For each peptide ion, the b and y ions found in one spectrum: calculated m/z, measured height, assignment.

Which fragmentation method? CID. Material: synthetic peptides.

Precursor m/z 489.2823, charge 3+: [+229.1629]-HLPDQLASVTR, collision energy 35
175.119 -> 1.45 y1
445.241 -> 5.80 y8²⁺
462.267 -> 53.61 y4
480.313 -> 47.83 b2
493.767 -> 8.70 y9²⁺
502.790 -> 24.63 b7²⁺
533.304 -> 100.00 y5
546.306 -> 4.35 b8²⁺
550.309 -> 7.24 y10²⁺
646.388 -> 33.33 y6
692.393 -> 11.60 b4
774.447 -> 13.05 y7
820.451 -> 7.24 b5
889.474 -> 4.35 y8

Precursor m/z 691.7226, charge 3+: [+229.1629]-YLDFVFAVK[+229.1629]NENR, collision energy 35
289.162 -> 14.00 y2
393.234 -> 8.00 b1
418.204 -> 2.00 y3
494.790 -> 4.00 y6²⁺
506.318 -> 7.00 b2
530.309 -> 10.00 y7²⁺
532.247 -> 7.00 y4
603.843 -> 15.00 y8²⁺
621.345 -> 66.02 b3
653.377 -> 5.00 y9²⁺
726.912 -> 100.00 y10²⁺
768.413 -> 17.00 b4
771.460 -> 25.00 b9²⁺
784.425 -> 13.00 y11²⁺
828.482 -> 17.00 b10²⁺
840.967 -> 7.00 y12²⁺
867.481 -> 24.00 b5
889.505 -> 7.00 y5
893.003 -> 87.01 b11²⁺
950.024 -> 50.00 b12²⁺
988.574 -> 4.00 y6
1014.550 -> 6.00 b6
1059.611 -> 5.00 y7
1085.587 -> 5.00 b7
1184.655 -> 2.00 b8
1206.679 -> 3.00 y8

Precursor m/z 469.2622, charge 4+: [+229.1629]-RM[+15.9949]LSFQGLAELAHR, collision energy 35
156.593 -> 2.78 y2²⁺
175.119 -> 8.33 y1
192.111 -> 2.78 y3²⁺
248.653 -> 12.50 y4²⁺
312.178 -> 15.28 y2
313.174 -> 8.33 y5²⁺
348.693 -> 16.66 y6²⁺
367.215 -> 2.78 b4²⁺
383.215 -> 51.37 y3
386.271 -> 2.78 b1
405.235 -> 4.17 y7²⁺
410.219 -> 2.78 y11³⁺
433.746 -> 8.33 y8²⁺
440.749 -> 18.05 b5²⁺
447.914 -> 12.50 y12³⁺
496.299 -> 43.07 y4
496.926 -> 15.28 y13³⁺
504.779 -> 12.50 b6²⁺
533.307 -> 69.43 b2
567.310 -> 6.95 b13³⁺
571.309 -> 4.17 y10²⁺
589.831 -> 91.65 b8²⁺
614.825 -> 2.78 y11²⁺
625.342 -> 100.00 y5
689.871 -> 98.63 b10²⁺
696.379 -> 22.22 y6
746.413 -> 12.50 b11²⁺
781.932 -> 5.55 b12²⁺

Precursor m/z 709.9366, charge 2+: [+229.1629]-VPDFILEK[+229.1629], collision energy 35
329.239 -> 37.01 b1
376.276 -> 11.00 y1
505.318 -> 8.00 y2
541.318 -> 35.01 b3
545.821 -> 3.00 y7²⁺
618.402 -> 13.00 y3
688.387 -> 5.00 b4
731.486 -> 5.00 y4
801.471 -> 5.00 b5
878.555 -> 40.99 y5
914.555 -> 4.00 b6
993.582 -> 2.00 y6
1043.597 -> 7.00 b7
1090.635 -> 100.00 y7

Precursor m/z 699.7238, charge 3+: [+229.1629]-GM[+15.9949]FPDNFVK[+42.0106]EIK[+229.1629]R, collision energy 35
652.898 -> 3.00 y8²⁺
678.348 -> 100.00 b4
793.375 -> 1.00 b5
962.026 -> 1.00 b12²⁺

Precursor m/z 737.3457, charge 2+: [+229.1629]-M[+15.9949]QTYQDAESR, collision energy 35
262.151 -> 3.00 y2
462.231 -> 6.00 y4
705.316 -> 100.00 y6
1012.461 -> 4.00 b6
1212.540 -> 2.00 b8

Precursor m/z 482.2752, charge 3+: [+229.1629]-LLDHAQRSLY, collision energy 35
182.081 -> 14.00 y1
295.165 -> 2.00 y2
333.682 -> 2.00 y5²⁺
343.254 -> 4.00 b1
354.716 -> 85.99 b4²⁺
369.201 -> 8.00 y6²⁺
382.197 -> 3.00 y3
390.234 -> 35.01 b5²⁺
437.730 -> 48.00 y7²⁺
454.264 -> 11.00 b6²⁺
456.338 -> 6.00 b2
495.244 -> 1.00 y8²⁺
532.314 -> 8.00 b7²⁺
538.298 -> 11.00 y4
551.786 -> 1.00 y9²⁺
571.365 -> 100.00 b3
575.830 -> 22.00 b8²⁺
632.372 -> 66.99 b9²⁺
666.357 -> 50.98 y5
708.424 -> 7.00 b4
737.394 -> 62.99 y6
779.461 -> 1.00 b5
874.453 -> 1.00 y7

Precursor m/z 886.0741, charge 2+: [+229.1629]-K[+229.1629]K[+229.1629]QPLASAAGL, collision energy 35
587.428 -> 8.00 b1
641.944 -> 64.99 b5²⁺
677.463 -> 74.02 b6²⁺
699.404 -> 10.00 y8
720.979 -> 77.00 b7²⁺
756.497 -> 91.02 b8²⁺
792.016 -> 100.00 b9²⁺
820.527 -> 52.00 b10²⁺
827.462 -> 2.00 y9
944.686 -> 9.00 b2
1072.745 -> 23.00 b3
1184.720 -> 7.00 y10
1282.881 -> 4.00 b5
1353.918 -> 4.00 b6

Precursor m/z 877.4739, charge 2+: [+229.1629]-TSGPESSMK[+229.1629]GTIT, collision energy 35
331.218 -> 6.00 b1
418.250 -> 7.00 b2
475.271 -> 7.00 b3
668.853 -> 8.00 y11²⁺
682.368 -> 31.01 b9²⁺
701.367 -> 20.00 b5
710.879 -> 20.00 b10²⁺
748.477 -> 8.00 y5
761.403 -> 100.00 b11²⁺
788.399 -> 7.00 b6
817.945 -> 71.00 b12²⁺
966.549 -> 7.00 y7
1006.471 -> 5.00 b8
1053.581 -> 18.99 y8
1182.624 -> 1.00 y9
1279.677 -> 9.00 y10
1336.698 -> 10.00 y11
1363.729 -> 1.00 b9
1423.730 -> 11.00 y12

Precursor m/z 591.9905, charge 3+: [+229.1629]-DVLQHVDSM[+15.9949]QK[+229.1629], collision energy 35
345.197 -> 5.71 b1
376.276 -> 34.28 y1
411.737 -> 100.00 b5²⁺
427.218 -> 8.57 y5²⁺
444.266 -> 2.86 b2
461.271 -> 45.70 b6²⁺
476.752 -> 14.28 y6²⁺
504.334 -> 22.85 y2
518.785 -> 71.44 b7²⁺
545.282 -> 17.14 y7²⁺
557.350 -> 8.57 b3
562.301 -> 11.43 b8²⁺
609.311 -> 22.85 y8²⁺
635.819 -> 11.43 b9²⁺
651.370 -> 8.57 y3
685.408 -> 42.85 b4
699.848 -> 11.43 b10²⁺
738.402 -> 22.85 y4
822.467 -> 14.28 b5
853.429 -> 48.56 y5
952.497 -> 8.57 y6